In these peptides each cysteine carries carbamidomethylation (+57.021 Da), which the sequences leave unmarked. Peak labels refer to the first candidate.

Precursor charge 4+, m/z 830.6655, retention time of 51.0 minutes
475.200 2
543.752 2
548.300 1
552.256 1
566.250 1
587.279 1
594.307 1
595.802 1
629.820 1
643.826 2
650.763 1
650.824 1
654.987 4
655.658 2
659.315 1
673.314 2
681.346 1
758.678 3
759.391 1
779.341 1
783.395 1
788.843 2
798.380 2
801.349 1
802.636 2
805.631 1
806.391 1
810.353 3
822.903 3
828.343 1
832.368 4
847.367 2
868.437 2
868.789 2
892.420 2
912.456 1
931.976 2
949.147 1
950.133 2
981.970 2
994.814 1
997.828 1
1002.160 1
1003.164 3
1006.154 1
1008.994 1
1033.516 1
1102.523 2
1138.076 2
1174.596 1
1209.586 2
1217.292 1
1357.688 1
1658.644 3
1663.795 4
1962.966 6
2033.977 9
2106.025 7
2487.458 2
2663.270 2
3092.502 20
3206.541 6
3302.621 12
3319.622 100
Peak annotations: 475.200 b4, 548.300 y5, 643.826 b12(2+), 654.987 y17(3+), 759.391 y7-NH3, 822.903 y14-NH3(2+), 828.343 b7-H2O, 868.437 y24(3+), 949.147 y26(3+), 981.970 y17(2+), 1008.994 y18-NH3(2+), 1102.523 b10, 1138.076 y21(2+), 1357.688 b13, 1962.966 y17, 2033.977 y18, 3092.502 y28, 3206.541 y29, 3319.622 p
Best match: LNSCLEEKAGLAATAESYKQHNQDLINSSK 0.90
Modified residues: only the fixed ones
Calculated mass: 3318.6150 Da
Bonds covered: 9 of 29

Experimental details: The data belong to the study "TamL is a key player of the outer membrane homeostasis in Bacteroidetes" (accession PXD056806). The biological material was derived from Flavobacterium johnsoniae. Conditions of this sample: medium: CYE medium. Cleavage enzyme: trypsin. Data were collected on timsTOF Pro.